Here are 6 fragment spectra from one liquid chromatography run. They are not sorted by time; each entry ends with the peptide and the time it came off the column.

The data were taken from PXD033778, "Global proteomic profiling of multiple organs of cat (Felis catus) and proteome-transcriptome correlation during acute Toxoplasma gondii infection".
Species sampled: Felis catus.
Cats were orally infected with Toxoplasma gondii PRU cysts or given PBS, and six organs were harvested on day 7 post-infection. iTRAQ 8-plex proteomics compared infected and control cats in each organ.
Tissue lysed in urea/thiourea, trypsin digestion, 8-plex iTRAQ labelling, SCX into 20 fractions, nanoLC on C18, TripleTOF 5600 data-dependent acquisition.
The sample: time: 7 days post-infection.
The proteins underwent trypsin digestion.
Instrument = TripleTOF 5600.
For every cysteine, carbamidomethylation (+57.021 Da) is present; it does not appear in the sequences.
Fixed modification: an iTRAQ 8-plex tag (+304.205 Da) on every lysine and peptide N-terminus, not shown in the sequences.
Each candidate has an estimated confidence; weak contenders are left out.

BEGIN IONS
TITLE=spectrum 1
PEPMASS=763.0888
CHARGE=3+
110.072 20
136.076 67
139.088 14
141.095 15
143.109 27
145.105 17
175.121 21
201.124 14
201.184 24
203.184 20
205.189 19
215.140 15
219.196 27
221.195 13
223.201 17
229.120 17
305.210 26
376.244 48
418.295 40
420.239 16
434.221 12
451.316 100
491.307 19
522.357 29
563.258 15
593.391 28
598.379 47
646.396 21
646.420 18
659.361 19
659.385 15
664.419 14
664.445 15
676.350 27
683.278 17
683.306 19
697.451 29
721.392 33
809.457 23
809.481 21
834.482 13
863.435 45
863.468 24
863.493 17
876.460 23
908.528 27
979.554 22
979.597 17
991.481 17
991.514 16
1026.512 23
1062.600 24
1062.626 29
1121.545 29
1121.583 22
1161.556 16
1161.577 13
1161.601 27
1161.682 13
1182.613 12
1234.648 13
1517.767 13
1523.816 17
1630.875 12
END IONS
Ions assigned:
451.316 y1+
136.076 Y immonium
418.295 b1+
1062.626 b7-H2O+
522.357 y2+
593.391 y3+
908.528 b5+
305.210 intact tag
979.554 y7+
809.481 b4+
646.396 b3+
646.420 y4-H2O+
664.419 y4+
1161.682 b8-H2O+
Candidate: LLDYVATVEDEAAAAK (confidence 99%)
Retention time: 52.2 min

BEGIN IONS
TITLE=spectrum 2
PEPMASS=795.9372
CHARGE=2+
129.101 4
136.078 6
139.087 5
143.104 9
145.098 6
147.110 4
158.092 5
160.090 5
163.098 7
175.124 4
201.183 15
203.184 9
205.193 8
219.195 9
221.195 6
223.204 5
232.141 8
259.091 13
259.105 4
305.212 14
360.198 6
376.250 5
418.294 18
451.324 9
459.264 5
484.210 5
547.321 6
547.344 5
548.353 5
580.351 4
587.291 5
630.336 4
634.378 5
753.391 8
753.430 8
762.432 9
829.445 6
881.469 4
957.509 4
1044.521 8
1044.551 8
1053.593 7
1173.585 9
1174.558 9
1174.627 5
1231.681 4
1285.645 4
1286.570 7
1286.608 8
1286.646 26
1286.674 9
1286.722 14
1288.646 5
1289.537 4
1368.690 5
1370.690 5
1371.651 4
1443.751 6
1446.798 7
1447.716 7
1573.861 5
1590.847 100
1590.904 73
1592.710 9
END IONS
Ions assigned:
418.294 b1+
305.212 intact tag
1173.585 y10+
762.432 b4+
1044.551 y9+
232.141 y2+
829.445 y7+
360.198 y3+
634.378 b3+
158.092 y1-NH3+
547.344 b2+
459.264 y4+
587.291 y10++
957.509 y8+
1231.681 b8+
Candidate: LESQLQEVQGR (confidence 99%)
Retention time: 29.1 min

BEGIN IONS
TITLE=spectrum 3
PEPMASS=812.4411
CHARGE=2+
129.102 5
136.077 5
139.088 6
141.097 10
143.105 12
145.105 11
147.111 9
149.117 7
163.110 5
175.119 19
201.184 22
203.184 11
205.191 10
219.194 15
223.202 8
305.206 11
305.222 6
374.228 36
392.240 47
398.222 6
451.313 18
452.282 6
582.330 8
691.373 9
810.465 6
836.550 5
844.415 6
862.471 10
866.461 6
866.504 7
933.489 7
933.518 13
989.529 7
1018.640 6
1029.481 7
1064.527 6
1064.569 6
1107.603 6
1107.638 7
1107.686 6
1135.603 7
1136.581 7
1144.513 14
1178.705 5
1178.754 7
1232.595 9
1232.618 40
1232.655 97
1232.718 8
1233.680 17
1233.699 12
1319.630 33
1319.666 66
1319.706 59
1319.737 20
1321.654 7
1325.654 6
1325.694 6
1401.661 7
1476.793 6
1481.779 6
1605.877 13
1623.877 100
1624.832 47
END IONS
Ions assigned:
1623.877 p+
1232.655 y12+
392.240 b1+
175.119 y1+
933.518 y9+
862.471 y8+
691.373 b4+
989.529 b8+
1135.603 y11+
1064.569 y10+
Candidate: SPAMAGGLFAIER (confidence 99%)
Retention time: 37.9 min

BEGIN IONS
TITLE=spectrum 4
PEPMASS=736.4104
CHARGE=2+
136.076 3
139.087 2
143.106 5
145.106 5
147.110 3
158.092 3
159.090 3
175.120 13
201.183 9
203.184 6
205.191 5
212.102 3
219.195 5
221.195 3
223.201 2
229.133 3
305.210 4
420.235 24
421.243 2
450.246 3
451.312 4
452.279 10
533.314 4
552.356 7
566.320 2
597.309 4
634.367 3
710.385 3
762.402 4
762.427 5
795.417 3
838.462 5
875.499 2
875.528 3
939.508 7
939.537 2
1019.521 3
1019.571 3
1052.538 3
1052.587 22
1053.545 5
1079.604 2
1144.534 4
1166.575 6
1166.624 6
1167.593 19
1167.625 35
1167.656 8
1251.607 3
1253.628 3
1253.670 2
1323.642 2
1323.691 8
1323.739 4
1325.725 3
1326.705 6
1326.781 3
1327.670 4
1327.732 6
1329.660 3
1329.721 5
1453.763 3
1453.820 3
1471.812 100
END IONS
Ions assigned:
1471.812 p+
420.235 b1+
1052.587 y9+
175.120 y1+
939.508 y8+
762.427 b4+
838.462 y7+
305.210 intact tag
597.309 y5+
533.314 b2+
450.246 y4+
875.528 b5+
229.133 y2-NH3+
710.385 y6+
158.092 y1-NH3+
634.367 b3+
1079.604 b7+
Candidate: DLTQLFGFAR (confidence 99%)
Retention time: 48.1 min

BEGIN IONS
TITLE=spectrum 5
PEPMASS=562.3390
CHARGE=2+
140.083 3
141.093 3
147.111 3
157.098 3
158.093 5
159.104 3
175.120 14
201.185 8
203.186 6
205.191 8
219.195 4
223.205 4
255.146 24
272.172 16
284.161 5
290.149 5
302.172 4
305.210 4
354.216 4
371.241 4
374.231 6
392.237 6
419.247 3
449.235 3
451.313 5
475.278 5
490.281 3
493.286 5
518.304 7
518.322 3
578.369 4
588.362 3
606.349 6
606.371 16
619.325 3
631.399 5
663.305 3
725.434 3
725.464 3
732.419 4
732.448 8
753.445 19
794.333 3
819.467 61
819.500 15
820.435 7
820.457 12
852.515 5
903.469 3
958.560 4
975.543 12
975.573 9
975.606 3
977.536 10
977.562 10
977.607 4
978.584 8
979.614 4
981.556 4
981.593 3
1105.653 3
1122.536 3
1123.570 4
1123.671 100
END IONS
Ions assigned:
1123.671 p+
255.146 y2-NH3+
753.445 b4+
606.371 b3+
272.172 y2+
175.120 y1+
732.448 y6+
518.304 y4+
392.237 b1+
631.399 y5+
475.278 b2-H2O+
852.515 b5+
493.286 b2+
158.093 y1-NH3+
354.216 y3-NH3+
305.210 intact tag
371.241 y3+
588.362 b3-H2O+
Candidate: STLFVPR (confidence 99%)
Retention time: 27.0 min

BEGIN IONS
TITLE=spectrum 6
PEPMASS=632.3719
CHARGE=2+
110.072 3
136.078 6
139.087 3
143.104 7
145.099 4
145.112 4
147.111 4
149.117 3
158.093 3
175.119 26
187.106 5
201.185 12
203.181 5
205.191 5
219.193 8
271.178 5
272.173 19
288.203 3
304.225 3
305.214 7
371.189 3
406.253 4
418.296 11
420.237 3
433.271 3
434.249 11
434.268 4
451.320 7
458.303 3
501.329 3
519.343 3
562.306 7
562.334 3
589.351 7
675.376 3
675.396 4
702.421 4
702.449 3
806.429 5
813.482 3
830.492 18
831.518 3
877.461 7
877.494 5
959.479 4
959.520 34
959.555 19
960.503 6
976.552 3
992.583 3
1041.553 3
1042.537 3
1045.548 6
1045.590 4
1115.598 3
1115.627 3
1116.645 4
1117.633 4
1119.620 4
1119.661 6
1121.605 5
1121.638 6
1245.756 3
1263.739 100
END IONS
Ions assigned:
1263.739 p+
959.520 b6-NH3+
175.119 y1+
830.492 y7+
434.249 b1+
562.306 b2+
589.351 y5+
877.461 b5+
806.429 b4+
271.178 y2-NH3+
675.396 b3+
702.421 y6+
406.253 a1+
158.093 y1-NH3+
458.303 y4+
976.552 b6+
288.203 y2+
Candidate: EQLMAVLR (confidence 99%)
Retention time: 36.8 min